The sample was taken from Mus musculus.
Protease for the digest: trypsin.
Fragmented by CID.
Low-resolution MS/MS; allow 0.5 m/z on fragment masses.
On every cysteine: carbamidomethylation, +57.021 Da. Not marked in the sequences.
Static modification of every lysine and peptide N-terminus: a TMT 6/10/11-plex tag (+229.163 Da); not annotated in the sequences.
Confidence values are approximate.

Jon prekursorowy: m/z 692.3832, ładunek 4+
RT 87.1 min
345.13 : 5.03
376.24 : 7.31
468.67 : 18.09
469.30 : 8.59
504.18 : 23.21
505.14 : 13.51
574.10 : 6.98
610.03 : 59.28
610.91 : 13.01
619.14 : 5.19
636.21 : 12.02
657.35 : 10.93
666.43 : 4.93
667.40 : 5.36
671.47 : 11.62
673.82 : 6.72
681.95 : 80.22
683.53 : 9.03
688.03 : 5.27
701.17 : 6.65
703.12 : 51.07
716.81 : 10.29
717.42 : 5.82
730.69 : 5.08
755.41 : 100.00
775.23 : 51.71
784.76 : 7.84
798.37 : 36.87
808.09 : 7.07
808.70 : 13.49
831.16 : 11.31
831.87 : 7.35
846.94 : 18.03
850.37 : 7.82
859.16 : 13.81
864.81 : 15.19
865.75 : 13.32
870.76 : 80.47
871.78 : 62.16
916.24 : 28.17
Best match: DAYKPITDADKIEDEVTR - very strong, 99%
Chemical formula: C113[13C]12H203N26[15N]3O40 | Precursor mass error: -0.7 ppm | Share of listed intensity explained: 61% | Backbone bonds with an ion: 12 of 17 | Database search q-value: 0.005 | From protein: Dystonin (Dst, Q91ZU6) | Measured neutral mass: 2765.504 Da | Stretches of unproven order: A2-K4, P5-I6, T7-D8, I12-E13
Peak labels: 755.41: b14+++, 681.95: b8++, 610.03: y8++, 775.23: b10++, 703.12: y10++, 798.37: b15+++, 916.24: y14++, 504.18: y4, 468.67: b4++, 864.81: b17+++, 636.21: b11+++, 831.16: b16+++, 574.10: b6++, 717.42: b9++, 667.40: y9++, 688.03: prec-H2O++++, 619.14: y5, 345.13: b1